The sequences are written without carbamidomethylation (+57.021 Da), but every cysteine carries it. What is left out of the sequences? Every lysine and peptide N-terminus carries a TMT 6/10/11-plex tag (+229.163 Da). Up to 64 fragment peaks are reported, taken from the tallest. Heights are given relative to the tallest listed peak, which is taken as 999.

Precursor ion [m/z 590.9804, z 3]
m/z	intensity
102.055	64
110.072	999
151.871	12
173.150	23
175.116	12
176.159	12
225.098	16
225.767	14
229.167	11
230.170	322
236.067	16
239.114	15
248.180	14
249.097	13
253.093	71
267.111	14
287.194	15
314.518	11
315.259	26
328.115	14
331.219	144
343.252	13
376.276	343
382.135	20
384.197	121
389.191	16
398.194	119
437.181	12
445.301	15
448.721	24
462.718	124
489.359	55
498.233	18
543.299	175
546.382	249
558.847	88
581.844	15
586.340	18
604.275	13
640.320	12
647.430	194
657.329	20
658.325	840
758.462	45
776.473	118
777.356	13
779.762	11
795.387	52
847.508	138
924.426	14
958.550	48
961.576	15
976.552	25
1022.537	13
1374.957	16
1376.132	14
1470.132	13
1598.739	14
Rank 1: TPDDHEAETGIK
Estimated confidence: very strong
Modified residues: only the fixed ones | Calculated monoisotopic mass: 1769.9201 Da | Precursor error: -0.4 ppm | Explained intensity: 88% | Backbone bonds with an ion: 10 of 11 | Order not fixed by the main ion series: P2-D3
Fragment assignments:
102.055	64	E immonium
110.072	999	H immonium
151.871	12	?
173.150	23	?
175.116	12	?
176.159	12	?
225.098	16	DH-CO internal
225.767	14	?
229.167	11	?
230.170	322	tag ion
236.067	16	?
239.114	15	HE-CO internal
248.180	14	?
249.097	13	HE-H2O internal
253.093	71	DH internal
267.111	14	HE internal
287.194	15	?
314.518	11	?
315.259	26	?
328.115	14	PDD internal
331.219	144	b1
343.252	13	?
376.276	343	y1
382.135	20	DHE internal
384.197	121	?
389.191	16	b5-H2O++
398.194	119	b5++
437.181	12	?
445.301	15	?
448.721	24	?
462.718	124	b6++
489.359	55	y2
498.233	18	b7++
543.299	175	b3
546.382	249	y3
558.847	88	?
581.844	15	?
586.340	18	?
604.275	13	b9-H2O++
640.320	12	b4-H2O
647.430	194	y4
657.329	20	?
658.325	840	b4
758.462	45	y5-H2O
776.473	118	y5
777.356	13	?
779.762	11	?
795.387	52	b5
847.508	138	y6
924.426	14	b6
958.550	48	y7-H2O
961.576	15	?
976.552	25	y7
1022.537	13	?
1374.957	16	?
1376.132	14	?
1470.132	13	?
1598.739	14	?

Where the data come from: The sample was prepared from Homo sapiens. Conditions of this sample: material: lysate mix of HEK293, K-562, HepG2 cells and placenta; method: kinobeads pull-down, TMT labelled. Digest: trypsin.